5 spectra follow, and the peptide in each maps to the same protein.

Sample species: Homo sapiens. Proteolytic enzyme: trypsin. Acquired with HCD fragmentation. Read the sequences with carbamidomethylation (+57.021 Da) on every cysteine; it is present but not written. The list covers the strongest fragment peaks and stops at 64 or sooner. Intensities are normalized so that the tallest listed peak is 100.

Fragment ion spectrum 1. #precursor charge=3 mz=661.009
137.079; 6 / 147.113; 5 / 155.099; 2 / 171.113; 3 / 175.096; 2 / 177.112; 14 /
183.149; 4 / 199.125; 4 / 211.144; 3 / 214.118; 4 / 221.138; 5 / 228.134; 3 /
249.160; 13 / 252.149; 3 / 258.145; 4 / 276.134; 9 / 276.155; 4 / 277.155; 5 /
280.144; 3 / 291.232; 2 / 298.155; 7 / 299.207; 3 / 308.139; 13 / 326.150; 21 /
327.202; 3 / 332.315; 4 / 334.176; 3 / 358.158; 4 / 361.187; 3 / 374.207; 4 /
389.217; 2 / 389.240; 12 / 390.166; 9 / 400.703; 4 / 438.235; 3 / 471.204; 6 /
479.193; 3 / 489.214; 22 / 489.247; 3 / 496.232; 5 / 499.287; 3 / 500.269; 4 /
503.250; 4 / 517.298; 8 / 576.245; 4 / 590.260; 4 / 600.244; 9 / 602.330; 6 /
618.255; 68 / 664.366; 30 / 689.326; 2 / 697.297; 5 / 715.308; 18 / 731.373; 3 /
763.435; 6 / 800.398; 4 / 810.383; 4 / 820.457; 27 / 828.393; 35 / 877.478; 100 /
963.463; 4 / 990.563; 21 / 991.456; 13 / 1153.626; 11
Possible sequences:
  [Acetyl]-PWYEPIYLGGVFQLEK [confident]
What each peak is: 147.113 y1+ | 171.113 int LG | 183.149 int PI-CO | 211.144 int PI | 214.118 int GGV | 228.134 int LGG | 249.160 int IY-CO | 258.145 y2-H2O+ | 276.134 int FQ | 276.155 y2+ | 277.155 int IY | 298.155 a2+ | 308.139 b2-H2O+ | 326.150 b2+ | 327.202 int LGGV | 334.176 int YLG | 361.187 int GGVF | 374.207 int PIY | 389.217 int FQL | 389.240 y3+ | 390.166 int YEP | 471.204 b3-H2O+ | 479.193 int WYE | 489.214 b3+ | 499.287 y4-H2O+ | 500.269 y4-NH3+ | 503.250 int YEPI | 517.298 y4+ | 576.245 int WYEP | 590.260 a4+ | 600.244 b4-H2O+ | 618.255 b4+ | 664.366 y5+ | 697.297 b5-H2O+ | 715.308 b5+ | 763.435 y6+ | 800.398 a6+ | 810.383 b6-H2O+ | 820.457 y7+ | 828.393 b6+ | 877.478 y8+ | 963.463 a7+ | 990.563 y9+ | 991.456 b7+ | 1153.626 y10+

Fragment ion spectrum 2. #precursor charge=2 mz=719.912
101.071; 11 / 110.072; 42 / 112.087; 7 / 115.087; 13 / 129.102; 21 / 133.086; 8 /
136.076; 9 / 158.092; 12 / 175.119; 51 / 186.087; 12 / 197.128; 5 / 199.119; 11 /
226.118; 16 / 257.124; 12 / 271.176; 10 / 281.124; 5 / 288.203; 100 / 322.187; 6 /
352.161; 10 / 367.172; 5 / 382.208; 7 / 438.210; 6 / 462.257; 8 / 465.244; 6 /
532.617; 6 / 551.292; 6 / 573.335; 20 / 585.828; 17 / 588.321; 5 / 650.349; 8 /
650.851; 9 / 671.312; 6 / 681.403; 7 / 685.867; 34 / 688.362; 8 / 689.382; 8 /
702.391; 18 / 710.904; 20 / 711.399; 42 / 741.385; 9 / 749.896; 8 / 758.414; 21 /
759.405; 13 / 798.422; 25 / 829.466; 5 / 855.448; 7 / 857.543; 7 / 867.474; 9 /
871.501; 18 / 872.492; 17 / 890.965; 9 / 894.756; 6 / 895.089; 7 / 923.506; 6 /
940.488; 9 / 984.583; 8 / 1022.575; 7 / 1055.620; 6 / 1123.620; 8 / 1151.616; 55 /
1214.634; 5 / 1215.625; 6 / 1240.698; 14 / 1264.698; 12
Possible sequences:
  [Acetyl]-RANALLANGVELR [confident]
What each peak is: 112.087 immonium R-NH3 | 158.092 y1-NH3+ | 175.119 y1+ | 186.087 int AN | 199.119 b1+ | 257.124 int ANA | 271.176 y2-NH3+ | 288.203 y2+ | 367.172 b3-NH3+ | 438.210 b4-NH3+ | 462.257 b9++ | 551.292 b5-NH3+ | 573.335 y5+ | 681.403 b6+ | 710.904 precursor-H2O++ | 711.399 precursor-NH3++ | 741.385 y7-NH3+ | 758.414 y7+ | 871.501 y8+ | 923.506 b9+ | 984.583 y9+ | 1022.575 b10+ | 1055.620 y10+ | 1123.620 a11+ | 1151.616 b11+ | 1240.698 y12+ | 1264.698 b12+

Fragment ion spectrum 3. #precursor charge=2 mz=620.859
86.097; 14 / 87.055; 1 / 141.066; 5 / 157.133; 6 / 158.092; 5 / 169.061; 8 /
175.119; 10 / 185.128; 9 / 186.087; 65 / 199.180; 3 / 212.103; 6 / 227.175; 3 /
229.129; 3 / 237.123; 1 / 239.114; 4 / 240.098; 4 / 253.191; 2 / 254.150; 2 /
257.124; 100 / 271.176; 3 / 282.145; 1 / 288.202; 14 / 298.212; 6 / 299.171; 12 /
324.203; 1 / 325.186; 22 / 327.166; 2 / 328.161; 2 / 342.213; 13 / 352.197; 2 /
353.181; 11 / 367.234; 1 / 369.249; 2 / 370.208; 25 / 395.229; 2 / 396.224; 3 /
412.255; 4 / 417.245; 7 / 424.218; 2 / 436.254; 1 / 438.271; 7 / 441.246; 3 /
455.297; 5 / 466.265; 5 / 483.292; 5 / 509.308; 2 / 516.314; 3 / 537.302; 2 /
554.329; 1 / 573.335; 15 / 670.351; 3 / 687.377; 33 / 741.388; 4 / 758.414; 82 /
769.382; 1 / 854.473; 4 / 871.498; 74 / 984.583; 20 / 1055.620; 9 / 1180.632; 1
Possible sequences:
  ANALLANGVELR [probable]
What each peak is: 86.097 immonium L/I | 87.055 immonium N | 157.133 int AL-CO | 158.092 a2+ | 169.061 b2-NH3+ | 175.119 y1+ | 185.128 int AL | 186.087 b2+ | 199.180 int LL-CO | 227.175 int LL | 229.129 a3+ | 239.114 b3-H2O+ | 240.098 b3-NH3+ | 257.124 b3+ | 271.176 y2-NH3+ | 288.202 y2+ | 298.212 int ALL | 299.171 int NAL | 342.213 a4+ | 352.197 b4-H2O+ | 353.181 b4-NH3+ | 369.249 int ALLA | 370.208 b4+ | 412.255 int NALL | 417.245 y3+ | 436.254 y8++ | 455.297 a5+ | 466.265 b5-NH3+ | 483.292 b5+ | 516.314 y4+ | 537.302 b6-NH3+ | 554.329 b6+ | 573.335 y5+ | 670.351 y6-NH3+ | 687.377 y6+ | 741.388 y7-NH3+ | 758.414 y7+ | 854.473 y8-NH3+ | 871.498 y8+ | 984.583 y9+ | 1055.620 y10+

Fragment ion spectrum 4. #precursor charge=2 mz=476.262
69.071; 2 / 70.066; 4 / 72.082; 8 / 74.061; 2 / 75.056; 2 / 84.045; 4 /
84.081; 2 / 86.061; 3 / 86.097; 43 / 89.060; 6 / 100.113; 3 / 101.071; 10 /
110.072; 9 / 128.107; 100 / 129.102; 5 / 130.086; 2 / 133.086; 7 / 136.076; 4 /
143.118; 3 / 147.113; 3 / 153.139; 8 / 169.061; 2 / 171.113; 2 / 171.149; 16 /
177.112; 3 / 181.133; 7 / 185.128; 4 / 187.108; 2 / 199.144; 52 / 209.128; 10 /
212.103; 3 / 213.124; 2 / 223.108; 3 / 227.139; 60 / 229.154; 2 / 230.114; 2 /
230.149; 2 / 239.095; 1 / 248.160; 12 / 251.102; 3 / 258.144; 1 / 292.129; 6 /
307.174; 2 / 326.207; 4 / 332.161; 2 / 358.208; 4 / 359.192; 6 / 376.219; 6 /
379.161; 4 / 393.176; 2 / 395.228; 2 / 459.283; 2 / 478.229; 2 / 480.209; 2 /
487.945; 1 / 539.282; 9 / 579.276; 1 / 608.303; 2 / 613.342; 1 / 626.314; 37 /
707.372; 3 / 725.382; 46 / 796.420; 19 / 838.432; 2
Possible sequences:
  [Acetyl]-IAVSYQTK [confident]
What each peak is: 72.082 immonium V | 74.061 immonium T | 84.045 immonium Q-NH3 | 84.081 immonium K-NH3 | 86.097 immonium L/I | 101.071 immonium Q | 128.107 a1+ | 129.102 y1-H2O+ | 130.086 y1-NH3+ | 136.076 immonium Y | 143.118 int AV-CO | 147.113 y1+ | 171.113 int AV | 187.108 int VS | 199.144 a2+ | 209.128 b2-H2O+ | 212.103 int QT-H2O | 223.108 int SY-CO | 227.139 b2+ | 230.114 int QT | 230.149 y2-H2O+ | 248.160 y2+ | 251.102 int SY | 258.144 int AVS | 292.129 int YQ | 326.207 b3+ | 358.208 y3-H2O+ | 359.192 y3-NH3+ | 376.219 y3+ | 379.161 int SYQ | 393.176 int YQT | 395.228 b4-H2O+ | 478.229 int VSYQ | 480.209 int SYQT | 539.282 y4+ | 608.303 y5-H2O+ | 626.314 y5+ | 707.372 y6-H2O+ | 725.382 y6+ | 796.420 y7+

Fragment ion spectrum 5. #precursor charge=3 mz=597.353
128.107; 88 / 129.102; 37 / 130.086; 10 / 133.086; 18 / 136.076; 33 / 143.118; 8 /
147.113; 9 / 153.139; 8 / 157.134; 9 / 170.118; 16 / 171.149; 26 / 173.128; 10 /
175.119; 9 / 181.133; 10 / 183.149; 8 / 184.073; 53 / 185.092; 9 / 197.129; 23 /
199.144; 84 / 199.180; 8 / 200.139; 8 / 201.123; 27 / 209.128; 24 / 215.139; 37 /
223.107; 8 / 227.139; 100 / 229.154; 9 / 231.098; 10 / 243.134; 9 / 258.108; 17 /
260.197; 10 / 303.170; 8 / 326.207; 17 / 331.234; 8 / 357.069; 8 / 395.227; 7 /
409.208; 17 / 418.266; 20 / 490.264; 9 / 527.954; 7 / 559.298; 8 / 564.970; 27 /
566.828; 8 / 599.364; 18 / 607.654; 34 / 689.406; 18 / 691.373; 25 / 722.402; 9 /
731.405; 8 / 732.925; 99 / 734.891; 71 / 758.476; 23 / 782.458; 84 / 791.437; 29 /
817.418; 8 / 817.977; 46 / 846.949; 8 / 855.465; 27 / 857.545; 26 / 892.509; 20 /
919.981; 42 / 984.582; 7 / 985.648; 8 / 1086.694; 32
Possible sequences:
  [Acetyl]-IAVSYQTKVNLLSAIK [confident]
What each peak is: 128.107 a1+ | 129.102 y1-H2O+ | 130.086 y1-NH3+ | 136.076 immonium Y | 147.113 y1+ | 199.144 a2+ | 201.123 y4-NH3++ | 209.128 b2-H2O+ | 227.139 b2+ | 260.197 y2+ | 326.207 b3+ | 331.234 y3+ | 395.227 b4-H2O+ | 418.266 y4+ | 599.364 y11-NH3++ | 689.406 y12++ | 732.925 y13++ | 758.476 y7+ | 782.458 y14++ | 817.977 y15++ | 857.545 y8+ | 985.648 y9+ | 1086.694 y10+

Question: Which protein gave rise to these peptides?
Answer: Tumor necrosis factor (TNF, P01375).

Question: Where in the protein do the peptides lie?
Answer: RANALLANGVELR (108-120), ANALLANGVELR (109-120), IAVSYQTK (159-166), IAVSYQTKVNLLSAIK (159-174), PWYEPIYLGGVFQLEK (189-204).

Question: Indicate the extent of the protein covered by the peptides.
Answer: 19% coverage, from 45 of 233 residues.